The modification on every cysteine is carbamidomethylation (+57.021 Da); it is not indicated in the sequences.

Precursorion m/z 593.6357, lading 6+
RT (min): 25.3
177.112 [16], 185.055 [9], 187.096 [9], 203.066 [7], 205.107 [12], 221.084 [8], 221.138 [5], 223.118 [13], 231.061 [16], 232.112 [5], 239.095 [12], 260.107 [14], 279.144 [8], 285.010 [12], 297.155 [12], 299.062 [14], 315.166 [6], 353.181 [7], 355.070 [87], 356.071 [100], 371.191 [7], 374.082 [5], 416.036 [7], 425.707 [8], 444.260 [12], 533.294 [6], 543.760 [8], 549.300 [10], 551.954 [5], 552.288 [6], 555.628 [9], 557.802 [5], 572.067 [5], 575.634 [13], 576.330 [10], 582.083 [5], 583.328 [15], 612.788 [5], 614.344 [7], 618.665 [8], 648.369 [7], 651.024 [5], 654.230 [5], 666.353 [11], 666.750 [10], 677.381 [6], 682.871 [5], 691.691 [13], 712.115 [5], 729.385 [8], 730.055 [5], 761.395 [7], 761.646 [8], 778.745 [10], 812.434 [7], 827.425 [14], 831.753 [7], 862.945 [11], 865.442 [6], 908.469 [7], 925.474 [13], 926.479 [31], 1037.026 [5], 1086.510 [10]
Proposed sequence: DDASKPVHLTCFIGYKAGMTHIVREADRPGSK
Chance of being right: 90%
Molecular formula: C154H246N46O47S2; Monoisotopic mass: 3555.7715 Da; Precursor error: -0.3 ppm; Bond coverage: 12 of 31; Order not shown by the fragments: A3-H8, G14-K16, G18-T20, V23-K32
Labelled peaks: 203.066 a2, 231.061 b2, 371.191 y4-NH3, 425.707 b8 2+, 551.954 y15 3+, 552.288 y15 3+ isotope, 557.802 y10 2+, 575.634 y16 3+, 612.788 b11 2+, 614.344 y11 2+, 682.871 y12 2+, 691.691 y19 3+, 729.385 y20 3+, 827.425 y15 2+, 831.753 y22 3+, 862.945 y16 2+, 865.442 y23 3+, 1037.026 y19 2+

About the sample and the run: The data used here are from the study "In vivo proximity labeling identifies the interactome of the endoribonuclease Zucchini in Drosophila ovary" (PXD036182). The sample was sourced from Drosophila melanogaster. Conditions of this sample: material: ovary; extract: streptavidin-enriched biotinylated peptides. The proteins had been digested by trypsin. Precursors were fragmented using HCD; instrument: Orbitrap Eclipse.